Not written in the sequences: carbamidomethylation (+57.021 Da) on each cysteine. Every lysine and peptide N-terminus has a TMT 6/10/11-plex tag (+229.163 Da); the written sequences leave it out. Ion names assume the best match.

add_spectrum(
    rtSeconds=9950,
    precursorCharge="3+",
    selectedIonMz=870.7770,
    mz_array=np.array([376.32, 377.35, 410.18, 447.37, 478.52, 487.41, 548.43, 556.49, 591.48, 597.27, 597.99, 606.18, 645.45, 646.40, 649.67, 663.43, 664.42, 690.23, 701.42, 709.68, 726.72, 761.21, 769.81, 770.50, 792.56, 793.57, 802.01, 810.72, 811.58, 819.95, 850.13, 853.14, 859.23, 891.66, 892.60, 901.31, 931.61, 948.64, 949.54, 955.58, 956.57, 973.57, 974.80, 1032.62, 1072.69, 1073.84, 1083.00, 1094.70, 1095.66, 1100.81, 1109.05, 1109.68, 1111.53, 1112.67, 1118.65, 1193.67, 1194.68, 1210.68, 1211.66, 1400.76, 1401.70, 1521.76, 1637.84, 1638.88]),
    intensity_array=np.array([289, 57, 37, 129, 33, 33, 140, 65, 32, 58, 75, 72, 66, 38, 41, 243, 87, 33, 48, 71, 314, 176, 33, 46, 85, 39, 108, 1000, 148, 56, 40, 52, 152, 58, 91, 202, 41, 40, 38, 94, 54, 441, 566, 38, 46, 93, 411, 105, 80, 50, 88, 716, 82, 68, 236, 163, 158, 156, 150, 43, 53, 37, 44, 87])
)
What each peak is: y1 +K 376.32 | y2 +A 447.37 | y3 +T 548.43 | y4 +D 663.43 | y6 +YF 973.57 | y6^2 487.41 | y7 +V 1072.69 | y11 1400.76 | b6 891.66 | b7 +G 948.64 | b8 +Y 1111.53 | b9 +V 1210.68 | b12^2 +SN[-17.0265]G 726.72 | b14 +SV 1637.84 | b15^2 +Y 901.31 | b16^2 +F 974.80 | b18^2 +DT 1083.00 | y4-18 645.45 | y5-18 792.56 | y6-18 955.58 | b7-17 931.61 | b9-17 1193.67 | b13-17 1521.76 | b13-18^2 761.21 | b18-18^2 1073.84 | b19-18^2 1109.05 | b14-18^2 or y5 810.72 | y1+i 377.35 | y4+i 664.42 | b8+i 1112.67 | b9+i 1211.66
Shortlist:
- IVDNGYGYVSN[-17.0265]GSVYFDTAK (medium)
Measured neutral mass: 2609.309 Da

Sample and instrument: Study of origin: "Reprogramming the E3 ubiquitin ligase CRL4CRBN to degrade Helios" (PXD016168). The sample was sourced from Homo sapiens. Sample details: run type: fraction series; strain: Jurkat; material: cells; health: T-cell acute lymphoblastic leukemia cell line; time: 4 hours; tmt channels: vehicle (DMSO) x3, ALV1 1 µM, ALV2 1 µM; fraction: 15. The protease here was trypsin. MS/MS on Orbitrap Fusion Lumos, fragmentation by CID. Fragment m/z values are accurate only to about 0.5.